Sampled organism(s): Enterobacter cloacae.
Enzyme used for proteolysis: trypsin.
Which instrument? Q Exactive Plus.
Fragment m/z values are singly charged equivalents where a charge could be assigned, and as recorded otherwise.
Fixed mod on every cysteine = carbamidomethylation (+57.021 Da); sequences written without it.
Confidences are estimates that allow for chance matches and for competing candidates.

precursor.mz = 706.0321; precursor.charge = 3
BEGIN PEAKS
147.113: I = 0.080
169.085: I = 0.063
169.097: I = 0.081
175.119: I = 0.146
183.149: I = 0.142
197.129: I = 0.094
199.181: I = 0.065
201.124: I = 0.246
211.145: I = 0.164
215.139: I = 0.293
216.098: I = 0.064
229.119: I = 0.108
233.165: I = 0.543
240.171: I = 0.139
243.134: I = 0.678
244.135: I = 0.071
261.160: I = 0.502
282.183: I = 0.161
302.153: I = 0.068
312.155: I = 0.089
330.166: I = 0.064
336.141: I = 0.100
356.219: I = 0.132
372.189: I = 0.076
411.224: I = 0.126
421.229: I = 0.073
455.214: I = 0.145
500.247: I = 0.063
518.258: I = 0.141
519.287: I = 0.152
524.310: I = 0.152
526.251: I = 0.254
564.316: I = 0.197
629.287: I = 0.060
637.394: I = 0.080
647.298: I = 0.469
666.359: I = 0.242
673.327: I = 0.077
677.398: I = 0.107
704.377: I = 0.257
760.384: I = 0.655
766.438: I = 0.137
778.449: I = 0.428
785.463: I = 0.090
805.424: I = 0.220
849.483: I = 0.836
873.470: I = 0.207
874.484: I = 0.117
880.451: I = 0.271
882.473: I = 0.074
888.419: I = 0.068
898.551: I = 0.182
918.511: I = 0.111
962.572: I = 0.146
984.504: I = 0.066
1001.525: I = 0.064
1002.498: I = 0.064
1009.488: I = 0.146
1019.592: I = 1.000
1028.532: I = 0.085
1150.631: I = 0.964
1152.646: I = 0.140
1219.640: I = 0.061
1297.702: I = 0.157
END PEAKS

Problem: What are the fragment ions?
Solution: 147.113 -> y1, 215.139 -> a2, 243.134 -> b2, 261.160 -> y2, 282.183 -> int(LPA), 356.219 -> b3, 372.189 -> y3-NH3, 411.224 -> int(ELPA), 500.247 -> y4-H2O, 518.258 -> y4, 524.310 -> b5, 526.251 -> int(PALED), 629.287 -> y5-H2O, 637.394 -> b6, 647.298 -> y5, 760.384 -> y6, 766.438 -> b7, 873.470 -> y7, 984.504 -> y8-NH3, 1001.525 -> y8, 1028.532 -> b9

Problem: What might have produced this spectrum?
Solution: LELPALEDFSQLLEEQNK (0.99)